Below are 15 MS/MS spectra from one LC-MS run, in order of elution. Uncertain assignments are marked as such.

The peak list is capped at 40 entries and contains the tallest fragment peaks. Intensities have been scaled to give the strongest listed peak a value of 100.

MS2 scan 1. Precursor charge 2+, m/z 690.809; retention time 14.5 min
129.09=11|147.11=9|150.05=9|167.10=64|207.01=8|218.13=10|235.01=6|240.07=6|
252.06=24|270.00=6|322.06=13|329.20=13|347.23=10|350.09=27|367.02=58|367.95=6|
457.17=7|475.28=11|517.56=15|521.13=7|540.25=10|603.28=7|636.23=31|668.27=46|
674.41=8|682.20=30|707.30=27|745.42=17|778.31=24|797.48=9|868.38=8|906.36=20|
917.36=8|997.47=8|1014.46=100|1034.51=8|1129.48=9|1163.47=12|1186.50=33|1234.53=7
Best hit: [+57.0215]-HGDPGDAAQQEAK
Confidence: 0.85
Not ruled out: H[+57.0215]GDPGDAAQQEAK - 0.05
Molecular formula: C55H85N19O23
Theoretical neutral mass: 1379.6066 Da
Bond coverage: 12 of 12
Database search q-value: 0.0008
Annotation for the first candidate: y1-H2O+ 129.09 | y1+ 147.11 | a1+ 167.10 | y2+ 218.13 | b2-NH3+ 235.01 | b2+ 252.06 | y3-H2O+ 329.20 | y3+ 347.23 | b3-NH3+ 350.09 | b3+ 367.02 | b3+ M+1 367.95 | y4-H2O+ 457.17 | y4+ 475.28 | b5+ 521.13 | y5+ 603.28 | b6+ 636.23 | y6+ 674.41 | b7+ 707.30 | y7+ 745.42 | b8+ 778.31 | b9+ 906.36 | y9+ 917.36 | y10-NH3+ 997.47 | y10+ 1014.46 | b10+ 1034.51 | y11+ 1129.48 | b11+ 1163.47 | y12+ 1186.50 | b12+ 1234.53

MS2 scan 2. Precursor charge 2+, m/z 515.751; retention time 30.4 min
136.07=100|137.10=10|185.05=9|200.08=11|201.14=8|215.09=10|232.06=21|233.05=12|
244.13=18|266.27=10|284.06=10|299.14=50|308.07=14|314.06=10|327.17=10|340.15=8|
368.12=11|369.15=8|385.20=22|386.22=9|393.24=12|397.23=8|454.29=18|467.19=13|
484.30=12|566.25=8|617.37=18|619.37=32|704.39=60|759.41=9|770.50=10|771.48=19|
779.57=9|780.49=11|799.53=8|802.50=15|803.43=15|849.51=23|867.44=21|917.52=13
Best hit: YYSYGLEK[+8.0142]
Confidence: 0.99
Not ruled out: -
Molecular formula: C43[13C]6H67N7[15N]2O15
Theoretical neutral mass: 1029.4899 Da
Bond coverage: 6 of 7
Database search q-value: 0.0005
Annotation: y2-H2O+ 266.27 | y2+ 284.06 | a2+ 299.14 | b2+ 327.17 | y3+ 397.23 | y4+ 454.29 | y5+ 617.37 | y6+ 704.39 | y7-H2O+ 849.51 | y7+ 867.44

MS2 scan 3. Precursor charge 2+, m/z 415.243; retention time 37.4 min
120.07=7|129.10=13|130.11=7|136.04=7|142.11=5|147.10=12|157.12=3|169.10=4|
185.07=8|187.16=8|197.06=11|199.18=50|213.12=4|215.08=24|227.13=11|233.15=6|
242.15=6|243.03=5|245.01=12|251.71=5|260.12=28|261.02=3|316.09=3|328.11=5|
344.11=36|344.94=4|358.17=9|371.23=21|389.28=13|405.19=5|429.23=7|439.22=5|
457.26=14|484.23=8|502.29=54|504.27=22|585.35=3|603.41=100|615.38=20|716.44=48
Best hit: ITIPYGR[+10.0083]
Confidence: 0.99
Not ruled out: -
Molecular formula: C32[13C]6H62N6[15N]4O10
Theoretical neutral mass: 828.4733 Da
Bond coverage: 6 of 6
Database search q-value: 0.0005
Annotation: immonium Y 136.04 | y1+ 185.07 | a2+ 187.16 | b2-H2O+ 197.06 | b2+ 215.08 | y2+ 242.15 | y4++ 251.71 | b3+ 328.11 | y3+ 405.19 | y4-H2O+ 484.23 | y4+ 502.29 | y5+ 615.38 | y6+ 716.44

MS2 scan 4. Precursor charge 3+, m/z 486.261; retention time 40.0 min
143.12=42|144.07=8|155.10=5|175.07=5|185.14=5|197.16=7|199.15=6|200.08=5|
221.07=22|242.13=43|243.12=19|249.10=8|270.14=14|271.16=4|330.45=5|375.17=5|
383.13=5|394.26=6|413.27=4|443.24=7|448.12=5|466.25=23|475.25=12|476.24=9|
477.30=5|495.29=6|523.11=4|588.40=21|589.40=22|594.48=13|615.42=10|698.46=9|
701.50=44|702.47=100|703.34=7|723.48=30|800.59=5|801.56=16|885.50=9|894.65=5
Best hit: NLALC[+57.0215]PANHAPLR[+10.0083]
Confidence: 0.75
Not ruled out: none of these - 0.25
Annotation: y1+ 185.14 | b4-H2O+ 394.26 | y8++ 443.24 | y4+ 466.25 | y11++ 615.42 | y8+ 885.50

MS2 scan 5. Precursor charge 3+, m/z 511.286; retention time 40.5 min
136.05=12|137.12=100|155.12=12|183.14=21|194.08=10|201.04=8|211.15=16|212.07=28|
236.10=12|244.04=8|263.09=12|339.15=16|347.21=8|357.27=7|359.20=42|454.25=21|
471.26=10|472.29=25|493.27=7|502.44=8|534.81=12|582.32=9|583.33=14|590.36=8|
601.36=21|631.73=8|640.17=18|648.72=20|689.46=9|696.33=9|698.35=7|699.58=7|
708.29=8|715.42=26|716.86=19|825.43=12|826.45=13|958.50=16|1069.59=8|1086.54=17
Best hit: VK[+8.0142]PLQDQNELFGK[+8.0142]
Confidence: 0.99
Not ruled out: -
Molecular formula: C56[13C]12H110N14[15N]4O21
Theoretical neutral mass: 1530.8377 Da
Bond coverage: 10 of 12
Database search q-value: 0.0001
Annotation: y1-H2O+ 137.12 | y1+ 155.12 | y2-H2O+ 194.08 | y2+ 212.07 | b2+ 236.10 | y3+ 359.20 | y4-H2O+ 454.25 | y4+ 472.29 | y9-H2O++ 534.81 | y5-H2O+ 583.33 | y5+ 601.36 | y11++ 648.72 | b12++ or b6+ 689.46 | y6-NH3+ 698.35 | y6+ 715.42 | y12++ 716.86 | y7-H2O+ 825.43 | y7-NH3+ 826.45 | y8+ 958.50 | y9+ 1086.54

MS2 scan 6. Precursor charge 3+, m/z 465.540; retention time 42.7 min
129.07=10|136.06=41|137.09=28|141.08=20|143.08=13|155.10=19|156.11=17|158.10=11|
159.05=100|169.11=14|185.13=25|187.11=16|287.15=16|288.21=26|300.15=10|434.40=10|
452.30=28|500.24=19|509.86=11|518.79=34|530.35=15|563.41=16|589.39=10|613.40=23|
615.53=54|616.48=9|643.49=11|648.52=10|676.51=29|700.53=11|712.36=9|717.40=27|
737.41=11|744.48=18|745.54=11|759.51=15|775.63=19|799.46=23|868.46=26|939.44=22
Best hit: DGWPAMC[+57.0215]IHGDK[+8.0142]
Confidence: 0.99
Not ruled out: -
Molecular formula: C53[13C]6H87N15[15N]2O18S2
Theoretical neutral mass: 1393.5998 Da
Bond coverage: 6 of 11
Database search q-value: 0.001
Annotation: y2++ 136.06 | y1+ 155.10 | immonium W 159.05 | y9++ 518.79 | b10++ 563.41 | y6+ 737.41 | y7+ 868.46 | y8+ 939.44

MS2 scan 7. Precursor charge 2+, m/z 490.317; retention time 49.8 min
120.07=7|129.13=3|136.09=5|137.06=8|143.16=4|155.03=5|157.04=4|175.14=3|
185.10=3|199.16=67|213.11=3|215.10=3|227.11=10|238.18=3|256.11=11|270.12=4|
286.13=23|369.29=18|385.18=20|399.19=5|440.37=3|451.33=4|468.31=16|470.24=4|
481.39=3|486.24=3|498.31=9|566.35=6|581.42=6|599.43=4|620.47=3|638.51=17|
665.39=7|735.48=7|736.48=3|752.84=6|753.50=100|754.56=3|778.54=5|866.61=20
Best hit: LIDGIVLTK[+8.0142]
Confidence: 0.99
Not ruled out: -
Molecular formula: C39[13C]6H82N8[15N]2O13
Theoretical neutral mass: 978.6205 Da
Bond coverage: 8 of 8
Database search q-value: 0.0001
Annotation: y1-H2O+ 137.06 | y1+ 155.03 | a2+ 199.16 | b2+ 227.11 | y2-H2O+ 238.18 | y2+ 256.11 | y3+ 369.29 | b4+ 399.19 | y4-NH3+ 451.33 | y4+ 468.31 | prec-H2O++ 481.39 | y5+ 581.42 | y6-H2O+ 620.47 | y6+ 638.51 | y7-H2O+ 735.48 | y7+ 753.50 | y7+ M+1 754.56 | y8+ 866.61

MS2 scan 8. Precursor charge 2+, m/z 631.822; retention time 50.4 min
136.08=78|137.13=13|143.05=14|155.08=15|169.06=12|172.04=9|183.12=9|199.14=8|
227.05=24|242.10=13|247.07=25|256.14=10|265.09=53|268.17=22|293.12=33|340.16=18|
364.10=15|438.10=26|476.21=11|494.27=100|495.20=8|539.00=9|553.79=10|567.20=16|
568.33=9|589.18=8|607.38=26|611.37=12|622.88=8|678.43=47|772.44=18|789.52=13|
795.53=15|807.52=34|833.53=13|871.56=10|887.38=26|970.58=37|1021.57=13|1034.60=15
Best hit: EYYEALPELK[+8.0142]
Confidence: 0.99
Not ruled out: -
Molecular formula: C53[13C]6H87N9[15N]2O19
Theoretical neutral mass: 1261.6322 Da
Bond coverage: 7 of 9
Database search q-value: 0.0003
Annotation: immonium Y 136.08 | y1+ 155.08 | a2+ 265.09 | y2+ 268.17 | b2+ 293.12 | b3-H2O+ 438.10 | y4-H2O+ 476.21 | y4+ 494.27 | y4+ M+1 495.20 | b4-H2O+ 567.20 | y5-H2O+ 589.18 | y5+ 607.38 | prec-H2O++ 622.88 | y6+ 678.43 | y7+ 807.52 | y8+ 970.58

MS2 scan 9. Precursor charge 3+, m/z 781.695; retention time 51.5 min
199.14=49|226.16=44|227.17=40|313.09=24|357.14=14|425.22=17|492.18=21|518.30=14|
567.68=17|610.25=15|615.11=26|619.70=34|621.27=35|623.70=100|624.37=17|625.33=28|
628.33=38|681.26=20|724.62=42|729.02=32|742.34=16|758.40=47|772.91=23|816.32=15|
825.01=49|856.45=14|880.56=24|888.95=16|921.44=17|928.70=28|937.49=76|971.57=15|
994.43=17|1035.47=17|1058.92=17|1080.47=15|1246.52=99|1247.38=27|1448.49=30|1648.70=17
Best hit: ILENPQSLSDPNNYHEFC[+57.0215]R[+10.0083]
Confidence: 0.99
Not ruled out: -
Molecular formula: C94[13C]6H149N25[15N]4O34S
Theoretical neutral mass: 2342.0625 Da
Bond coverage: 13 of 18
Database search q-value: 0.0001
Annotation: a2+ 199.14 | y3+ 492.18 | y7++ 518.30 | y4+ 621.27 | y9++ 623.70 | y15+++ 625.33 | y10++ 681.26 | y11++ 724.62 | y5+ 758.40 | y13-NH3++ or y13-H2O++ 816.32 | y13++ 825.01 | y14++ 888.95 | y6+ 921.44 | y15++ 937.49 | y16++ 994.43 | y7+ 1035.47 | y17++ 1058.92 | b18++ or b10-NH3+ 1080.47 | y9+ 1246.52 | y9+ M+1 1247.38 | y11+ 1448.49 | y13+ 1648.70

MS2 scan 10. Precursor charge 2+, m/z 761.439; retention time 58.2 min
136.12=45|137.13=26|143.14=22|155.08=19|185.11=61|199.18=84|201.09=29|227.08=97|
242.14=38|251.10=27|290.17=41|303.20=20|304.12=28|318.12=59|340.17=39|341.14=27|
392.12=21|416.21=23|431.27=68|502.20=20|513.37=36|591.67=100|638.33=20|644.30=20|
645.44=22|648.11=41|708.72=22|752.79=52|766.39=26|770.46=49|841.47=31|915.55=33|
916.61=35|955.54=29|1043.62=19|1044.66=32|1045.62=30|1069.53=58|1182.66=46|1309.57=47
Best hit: LLLINNAGSLGDVSK[+8.0142]
Confidence: 0.99
Not ruled out: -
Molecular formula: C60[13C]6H116N16[15N]2O22
Theoretical neutral mass: 1520.8654 Da
Bond coverage: 9 of 14
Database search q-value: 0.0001
Annotation: y1+ 155.08 | a2+ 199.18 | b2+ 227.08 | y2+ 242.14 | b3+ 340.17 | y5+ 513.37 | prec-H2O++ 752.79 | y8+ 770.46 | y9+ 841.47 | y10+ 955.54 | y11+ 1069.53 | y12+ 1182.66

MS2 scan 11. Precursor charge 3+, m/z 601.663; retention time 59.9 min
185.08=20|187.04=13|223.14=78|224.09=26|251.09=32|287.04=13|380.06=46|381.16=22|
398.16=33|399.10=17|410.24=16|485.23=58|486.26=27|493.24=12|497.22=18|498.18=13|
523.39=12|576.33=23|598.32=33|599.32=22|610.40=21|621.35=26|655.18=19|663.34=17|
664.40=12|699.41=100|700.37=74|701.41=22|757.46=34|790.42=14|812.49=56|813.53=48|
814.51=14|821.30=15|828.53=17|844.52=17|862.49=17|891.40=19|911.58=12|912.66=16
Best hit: THPSVVPGSIAFSLPQR[+10.0083]
Confidence: 0.99
Not ruled out: -
Molecular formula: C75[13C]6H129N19[15N]4O23
Theoretical neutral mass: 1801.9714 Da
Bond coverage: 8 of 16
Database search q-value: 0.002
Annotation: y1+ 185.08 | y3+ 410.24 | y4+ 523.39 | y5+ 610.40 | b6+ 621.35 | y6+ 757.46 | y7+ 828.53 | b9+ 862.49

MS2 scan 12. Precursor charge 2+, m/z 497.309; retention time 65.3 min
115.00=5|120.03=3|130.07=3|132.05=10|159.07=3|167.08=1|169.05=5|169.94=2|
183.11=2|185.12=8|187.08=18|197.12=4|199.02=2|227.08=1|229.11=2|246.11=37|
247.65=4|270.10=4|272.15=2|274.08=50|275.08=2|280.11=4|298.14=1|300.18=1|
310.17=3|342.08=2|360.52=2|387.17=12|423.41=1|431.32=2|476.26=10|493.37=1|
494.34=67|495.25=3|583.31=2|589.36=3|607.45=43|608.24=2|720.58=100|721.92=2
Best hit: SWLLPVIR[+10.0083]
Confidence: 0.99
Not ruled out: -
Molecular formula: C42[13C]6H78N8[15N]4O10
Theoretical neutral mass: 992.6047 Da
Bond coverage: 4 of 7
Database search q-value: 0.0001
Annotation: immonium W 159.07 | y1+ 185.12 | a2+ 246.11 | y4++ 247.65 | b2+ 274.08 | y2-H2O+ 280.11 | b3+ 387.17 | y4-H2O+ 476.26 | y4+ 494.34 | y4+ M+1 495.25 | y5-H2O+ 589.36 | y5+ 607.45 | y6+ 720.58

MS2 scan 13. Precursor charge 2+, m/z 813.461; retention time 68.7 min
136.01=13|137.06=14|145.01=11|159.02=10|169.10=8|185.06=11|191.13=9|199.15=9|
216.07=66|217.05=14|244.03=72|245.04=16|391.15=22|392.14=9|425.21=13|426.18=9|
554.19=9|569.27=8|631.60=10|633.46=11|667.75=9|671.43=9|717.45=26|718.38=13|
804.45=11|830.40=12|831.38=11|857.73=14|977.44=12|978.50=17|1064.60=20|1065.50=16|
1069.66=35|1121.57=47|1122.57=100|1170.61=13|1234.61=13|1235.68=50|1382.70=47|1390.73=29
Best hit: K[+8.0142]VGYTPDWIFLLR[+10.0083]
Confidence: 0.90
Not ruled out: -
Molecular formula: C67[13C]12H118N12[15N]6O18
Theoretical neutral mass: 1624.9096 Da
Bond coverage: 7 of 12
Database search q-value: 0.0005
Annotation: immonium Y 136.01 | immonium W 159.02 | y1+ 185.06 | y10++ 667.75 | y5+ 671.43 | prec-H2O++ 804.45 | y6+ 857.73 | y8+ 1069.66 | y9+ 1170.61 | y11+ 1390.73

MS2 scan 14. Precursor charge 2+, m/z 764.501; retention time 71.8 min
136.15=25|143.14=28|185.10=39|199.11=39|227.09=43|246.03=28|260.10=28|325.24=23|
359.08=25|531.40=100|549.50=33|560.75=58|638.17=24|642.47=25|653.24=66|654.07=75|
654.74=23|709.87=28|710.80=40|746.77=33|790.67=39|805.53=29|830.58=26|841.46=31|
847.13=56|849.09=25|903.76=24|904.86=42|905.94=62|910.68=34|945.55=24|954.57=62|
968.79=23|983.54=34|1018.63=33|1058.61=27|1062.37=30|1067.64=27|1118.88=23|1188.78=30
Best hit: LLLGIDILQPAIIK[+8.0142]
Confidence: 0.80
Not ruled out: none of these - 0.20
Annotation: a2+ 199.11 | b2+ 227.09 | y5-H2O+ 531.40 | y5+ 549.50 | y12-H2O++ 642.47 | y7+ 790.67 | y8+ 903.76 | y9+ 1018.63 | b10-H2O+ 1058.61 | y11+ 1188.78

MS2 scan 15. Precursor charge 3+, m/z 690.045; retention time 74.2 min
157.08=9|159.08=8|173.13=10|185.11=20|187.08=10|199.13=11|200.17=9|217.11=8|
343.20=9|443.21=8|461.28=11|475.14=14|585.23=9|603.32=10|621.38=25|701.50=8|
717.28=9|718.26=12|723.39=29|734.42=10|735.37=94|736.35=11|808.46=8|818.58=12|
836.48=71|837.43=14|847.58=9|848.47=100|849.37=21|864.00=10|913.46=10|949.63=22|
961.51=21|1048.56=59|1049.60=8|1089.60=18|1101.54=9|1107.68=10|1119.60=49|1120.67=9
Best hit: DK[+8.0142]ELTGALIASLINC[+57.0215]YIR[+10.0083]
Confidence: 0.99
Not ruled out: -
Molecular formula: C78[13C]12H152N18[15N]6O28S
Theoretical neutral mass: 2067.1153 Da
Bond coverage: 10 of 17
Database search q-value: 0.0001
Annotation: y1+ 185.11 | y3-H2O+ 443.21 | y3+ 461.28 | y4-H2O+ 603.32 | y4+ 621.38 | y5-H2O+ 717.28 | y5-NH3+ 718.26 | b7+ 723.39 | y5+ 735.37 | y5+ M+1 736.35 | a8+ 808.46 | b8+ 836.48 | b8+ M+1 837.43 | y6+ 848.47 | y6+ M+1 849.37 | b9+ 949.63 | y7+ 961.51 | y8+ 1048.56 | y8+ M+1 1049.60 | b11-H2O+ 1089.60 | b11+ 1107.68 | y9+ 1119.60 | y9+ M+1 1120.67

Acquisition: organism=Homo sapiens. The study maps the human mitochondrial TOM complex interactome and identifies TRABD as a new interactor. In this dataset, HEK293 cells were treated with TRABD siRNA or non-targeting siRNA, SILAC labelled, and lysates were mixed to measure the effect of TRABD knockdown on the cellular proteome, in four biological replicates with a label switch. Conditions of this sample: strain: HEK293 Flp-In T-REx; material: whole cell lysate; medium: SILAC DMEM high glucose with 10% dialyzed FBS; time: 72 h after siRNA transfection; silac mix: TRABD siRNA versus non-targeting siRNA. For digestion, trypsin was used. Which instrument and fragmentation? Orbitrap Ascend and HCD. MS2 resolution: low (0.5 m/z tolerance).